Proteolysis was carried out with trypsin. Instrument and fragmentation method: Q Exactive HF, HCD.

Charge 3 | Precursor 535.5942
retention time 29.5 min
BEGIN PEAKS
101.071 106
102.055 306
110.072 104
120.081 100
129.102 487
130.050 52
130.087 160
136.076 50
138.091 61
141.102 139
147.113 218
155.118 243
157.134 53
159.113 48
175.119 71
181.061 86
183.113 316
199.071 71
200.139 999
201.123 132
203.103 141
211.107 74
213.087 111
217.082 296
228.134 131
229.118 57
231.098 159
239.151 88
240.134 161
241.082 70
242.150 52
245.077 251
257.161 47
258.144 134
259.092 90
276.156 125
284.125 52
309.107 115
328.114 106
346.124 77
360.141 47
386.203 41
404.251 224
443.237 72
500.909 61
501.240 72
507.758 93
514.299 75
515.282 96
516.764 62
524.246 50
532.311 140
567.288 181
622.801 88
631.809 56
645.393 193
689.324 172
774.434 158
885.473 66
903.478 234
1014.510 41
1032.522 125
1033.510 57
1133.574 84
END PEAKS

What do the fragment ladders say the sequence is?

The precursor ion at m/z 535.5942 carries charge 3+, so its neutral mass is 1603.761 Da.

The y series is read from the C-terminus and starts from water plus a proton (19.018):
y1 147.113: +128.095 = K
y2 276.156: +129.043 = E
y3 404.251: +128.095 = K
y4 532.311: +128.060 = Q
y5 645.393: +113.082 = L/I
y6 774.434: +129.041 = E
y7 903.478: +129.044 = E
y8 1032.522: +129.044 = E
y9 1133.574: +101.052 = T
Subtracting the last y ion from MH+: 471.19 = an unresolved gap

That gives [471.19]TEEELQKEK; these steps do not settle the rest. L stands for leucine or isoleucine, which have the same mass.

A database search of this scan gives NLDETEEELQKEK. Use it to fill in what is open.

Gap 471.19 -> NLDE (471.197)
The whole peptide comes to 1603.758 Da, against 1603.761 measured.

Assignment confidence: 0.99
Ions assigned: 147.11 = y(1), 276.16 = y(2), 404.25 = y(3), 532.31 = y(4), 645.39 = y(5), 774.43 = y(6), 903.48 = y(7), 1032.52 = y(8), 516.76 = y(8)++, 1133.57 = y(9), 567.29 = y(9)++, 631.81 = y(10)++, 689.32 = y(11)++, 228.13 = b(2), 129.10 = y(1)-H2O, 130.09 = y(1)-NH3, 258.14 = y(2)-H2O, 514.30 = y(4)-H2O, 515.28 = y(4)-NH3, 885.47 = y(7)-H2O, 443.24 = y(7)-H2O++, 1014.51 = y(8)-H2O, 507.76 = y(8)-H2O++, 622.80 = y(10)-H2O++, 211.11 = b(2)-NH3, 200.14 = a(2), 201.12 = internal LD-CO, 203.10 = internal ET-CO, 213.09 = internal ET-H2O, 217.08 = internal DE-CO, 229.12 = internal LD, 231.10 = internal ET, 241.08 = internal EE-H2O, 242.15 = internal LQ, 245.08 = internal DE, 257.16 = internal QK, 259.09 = internal EE, 328.11 = internal DET-H2O, 346.12 = internal DET, 360.14 = internal ETE, 386.20 = internal QKE, 101.07 = immonium Q, 102.06 = immonium E